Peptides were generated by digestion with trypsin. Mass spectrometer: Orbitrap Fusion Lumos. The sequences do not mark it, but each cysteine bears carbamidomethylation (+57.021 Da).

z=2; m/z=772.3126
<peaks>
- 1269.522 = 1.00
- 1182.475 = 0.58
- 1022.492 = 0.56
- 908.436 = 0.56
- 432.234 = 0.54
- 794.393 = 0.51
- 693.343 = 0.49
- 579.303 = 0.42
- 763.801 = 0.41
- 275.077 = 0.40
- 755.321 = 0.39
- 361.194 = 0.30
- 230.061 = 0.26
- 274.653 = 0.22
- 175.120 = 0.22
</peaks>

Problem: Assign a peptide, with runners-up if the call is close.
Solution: CNSCNNTNFAWR
Confidence in the match: very strong

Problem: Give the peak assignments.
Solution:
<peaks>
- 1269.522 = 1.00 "y10"
- 1182.475 = 0.58 "?"
- 1022.492 = 0.56 "y8"
- 908.436 = 0.56 "y7"
- 432.234 = 0.54 "y3"
- 794.393 = 0.51 "y6"
- 693.343 = 0.49 "y5"
- 579.303 = 0.42 "y4"
- 763.801 = 0.41 "parent-NH3²⁺"
- 275.077 = 0.40 "b2"
- 755.321 = 0.39 "?"
- 361.194 = 0.30 "y2"
- 230.061 = 0.26 "?"
- 274.653 = 0.22 "?"
- 175.120 = 0.22 "y1"
</peaks>

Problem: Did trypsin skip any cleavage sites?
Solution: None present.